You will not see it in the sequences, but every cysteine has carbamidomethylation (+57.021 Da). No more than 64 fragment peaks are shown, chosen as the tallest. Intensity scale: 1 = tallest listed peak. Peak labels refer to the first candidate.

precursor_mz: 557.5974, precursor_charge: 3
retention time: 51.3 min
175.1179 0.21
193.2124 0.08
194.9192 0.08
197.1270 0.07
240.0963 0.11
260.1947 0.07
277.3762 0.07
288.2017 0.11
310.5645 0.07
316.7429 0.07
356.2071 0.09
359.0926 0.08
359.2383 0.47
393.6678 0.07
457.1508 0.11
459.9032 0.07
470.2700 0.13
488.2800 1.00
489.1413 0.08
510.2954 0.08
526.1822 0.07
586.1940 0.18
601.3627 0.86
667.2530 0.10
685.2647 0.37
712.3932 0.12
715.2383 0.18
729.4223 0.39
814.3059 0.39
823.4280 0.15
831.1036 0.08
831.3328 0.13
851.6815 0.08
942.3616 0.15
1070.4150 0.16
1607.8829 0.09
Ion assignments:
- y1, 175.1179
- y2, 288.2017
- y3, 359.2383
- y4, 488.2800
- y5, 601.3627
- y6, 729.4223
- b2, 197.1270
- b6, 685.2647
- b7, 814.3059
- b8, 942.3616
- b9, 1070.4150
- y4-H2O, 470.2700
- y6-NH3, 712.3932
- y6-H2O(2+), 356.2071
- b6-H2O, 667.2530
- internal PEDD, 457.1508
- internal EDDE, 489.1413
- internal PEDDE, 586.1940
- internal PEDDEE, 715.2383
ID: VPEDDEEQQLEALR, probability 0.98
Modifications: none | Precursor error: -5.5 ppm | Neutral mass: 1669.770 Da | Order not fixed by the main ion series: V1-P2, E3-E6

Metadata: Digest: trypsin. Instrument: Orbitrap Fusion Lumos (fragmentation by HCD).